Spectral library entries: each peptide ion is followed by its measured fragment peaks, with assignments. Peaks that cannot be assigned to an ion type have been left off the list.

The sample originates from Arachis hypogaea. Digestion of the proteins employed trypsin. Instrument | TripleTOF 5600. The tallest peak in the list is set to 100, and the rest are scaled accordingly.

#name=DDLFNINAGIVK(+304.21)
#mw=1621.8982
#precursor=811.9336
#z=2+
Product m/z  rel_int %  annotation
231.064  25  b2
316.145  12  a3
344.148  64  b3
375.204  26  internal LFN
451.314  78  y1
463.221  9  a4
473.210  14  b4-H2O
491.212  30  b4
550.388  100  y2
577.260  8  a5
587.256  11  b5-H2O
588.227  41  b5-NH3
605.263  27  b5
663.470  24  y3
701.304  17  b6-NH3
718.332  12  b6
720.502  69  y4
791.533  46  y5
888.543  11  y6-NH3
943.424  10  b9-NH3
1018.638  44  y7
1132.682  31  y8
1279.771  9  y9
Confidence in the match: very strong

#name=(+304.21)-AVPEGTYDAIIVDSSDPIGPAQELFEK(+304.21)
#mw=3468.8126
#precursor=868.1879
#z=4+
Product m/z  rel_int %  annotation
136.076  12  immonium Y
155.082  3  internal GP
185.165  3  internal IV-CO
203.067  4  internal DS
213.161  3  internal IV
268.165  4  internal PIG
305.212  6  tag ion
354.178  7  internal GPAQ
376.248  31  b1
426.199  5  internal PAQE
447.316  6  a2
451.316  30  y1
475.315  100  b2
539.283  4  internal PAQEL
562.354  4  y2-H2O
580.356  23  y2
663.264  38  internal PEGTYD
701.412  5  b4
727.420  38  y3
758.429  7  b5
840.509  11  y4
841.466  5  b6-H2O
859.455  12  y13-NH3++
859.484  3  b6
969.560  4  y5
1004.520  3  b7-H2O
1097.599  3  y6
1119.564  4  b8-H2O
1137.569  14  b8
1168.638  4  y7
1208.604  68  b9
1265.693  11  y8
1321.694  4  b10
1322.720  23  y9
1434.759  3  b11
1435.817  3  y10
1532.856  20  y11
1647.898  3  y12
Confidence in the match: very strong